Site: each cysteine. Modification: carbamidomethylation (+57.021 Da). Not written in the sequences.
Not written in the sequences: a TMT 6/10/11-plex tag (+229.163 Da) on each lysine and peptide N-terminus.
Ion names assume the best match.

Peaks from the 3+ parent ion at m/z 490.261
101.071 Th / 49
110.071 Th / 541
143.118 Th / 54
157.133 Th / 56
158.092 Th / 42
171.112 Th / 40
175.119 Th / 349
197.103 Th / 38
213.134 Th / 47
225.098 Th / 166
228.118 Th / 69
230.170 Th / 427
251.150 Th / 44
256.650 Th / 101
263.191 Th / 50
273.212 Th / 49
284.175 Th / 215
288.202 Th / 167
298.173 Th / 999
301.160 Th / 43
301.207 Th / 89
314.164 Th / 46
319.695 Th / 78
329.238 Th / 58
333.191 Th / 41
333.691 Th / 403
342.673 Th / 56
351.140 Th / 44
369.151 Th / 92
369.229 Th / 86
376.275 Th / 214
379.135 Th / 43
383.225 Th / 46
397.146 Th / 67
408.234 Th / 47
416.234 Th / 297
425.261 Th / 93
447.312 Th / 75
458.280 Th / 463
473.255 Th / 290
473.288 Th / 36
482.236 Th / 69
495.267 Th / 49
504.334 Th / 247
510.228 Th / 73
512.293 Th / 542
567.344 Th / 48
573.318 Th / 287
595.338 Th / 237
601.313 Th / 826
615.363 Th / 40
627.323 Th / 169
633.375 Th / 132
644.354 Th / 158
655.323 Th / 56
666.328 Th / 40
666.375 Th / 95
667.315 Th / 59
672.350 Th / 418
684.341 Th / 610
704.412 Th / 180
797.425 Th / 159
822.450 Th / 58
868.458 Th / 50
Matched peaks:
m/z 175.119: y1
m/z 288.202: y2
m/z 425.261: y3
m/z 213.134: y3 2+
m/z 512.293: y4
m/z 256.650: y4 2+
m/z 627.323: y5
m/z 314.164: y5 2+
m/z 684.341: y6
m/z 342.673: y6 2+
m/z 797.425: y7
m/z 868.458: y8
m/z 301.207: b1
m/z 416.234: b2
m/z 473.255: b3
m/z 601.313: b4
m/z 672.350: b5
m/z 158.092: y1-NH3
m/z 408.234: y3-NH3
m/z 495.267: y4-NH3
m/z 666.328: y6-H2O
m/z 667.315: y6-NH3
m/z 655.323: b5-NH3
m/z 273.212: a1
m/z 573.318: a4
m/z 644.354: a5
m/z 143.118: LG-CO internal
m/z 171.112: LG internal
m/z 197.103: SH-CO internal
m/z 225.098: SH internal
m/z 251.150: HL internal
m/z 397.146: GDSH internal
m/z 101.071: imm(Q)
m/z 110.071: imm(H)
m/z 230.170: cleaved tag
Hits:
* ADGQALGDSHLR, probability 99%
Formula: C58[13C]4H102N19[15N]O21; Share of listed intensity explained: 60%; Bonds covered: 11 of 11; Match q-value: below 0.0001; Observed mass: 1467.761 Da

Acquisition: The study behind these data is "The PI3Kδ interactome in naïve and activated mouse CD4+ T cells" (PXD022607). Sample: Mus musculus. Proteolytic enzyme: trypsin. For these measurements the instrument was Q Exactive Plus and fragmentation was done by HCD.